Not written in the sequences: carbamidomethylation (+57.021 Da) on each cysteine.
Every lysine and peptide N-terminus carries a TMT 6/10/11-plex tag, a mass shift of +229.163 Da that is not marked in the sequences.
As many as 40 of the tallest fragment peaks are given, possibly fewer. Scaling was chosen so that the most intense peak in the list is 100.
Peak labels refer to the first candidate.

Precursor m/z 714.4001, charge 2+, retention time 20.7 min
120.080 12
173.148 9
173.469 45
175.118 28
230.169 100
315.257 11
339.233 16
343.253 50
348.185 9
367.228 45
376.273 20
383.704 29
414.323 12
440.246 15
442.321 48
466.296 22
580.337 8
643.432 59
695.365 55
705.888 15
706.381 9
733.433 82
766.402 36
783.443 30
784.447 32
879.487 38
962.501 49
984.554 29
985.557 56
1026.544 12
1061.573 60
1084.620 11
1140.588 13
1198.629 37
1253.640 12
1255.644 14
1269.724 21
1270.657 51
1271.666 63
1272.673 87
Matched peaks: 175.118: y1 +R | 733.433: y6 | 962.501: y8 +ND | 1061.573: y9 +V | 367.228: b1 +H | 466.296: b2 +V | 580.337: b3 +N | 695.365: b4 +D | 766.402: b5 +A | 383.704: b5²⁺ | 879.487: b6 +L | 440.246: b6²⁺ | 1026.544: b7 +F | 1140.588: b8 +N | 339.233: a1 | 705.888: parent-NH3²⁺ | 120.080: immonium F | 230.169: cleaved tag
First choice: HVNDALFNLR
How sure: confident
Formula: C61[13C]4H103N18[15N]O17; Matched intensity: 47%; Backbone bonds with an ion: 9 of 9; Source protein: Metalloendopeptidase-like protein (CTHT_0036690, G0S7K9); Residues: 575-584; Neutral mass: 1426.786 Da; Stretches of unproven order: none

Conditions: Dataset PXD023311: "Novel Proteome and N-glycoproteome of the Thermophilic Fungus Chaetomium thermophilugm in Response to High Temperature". Sample from Thermochaetoides thermophila. Recorded for this sample: strain: CGMCC 3.17990; material: mycelium; medium: CCM medium; time: 3 days growth; temperature: 30, 50 and 55 °C mixed in one TMT set; fraction: 14. Proteins were cut into peptides with trypsin. Precursors were fragmented using HCD; instrument: Q Exactive Plus.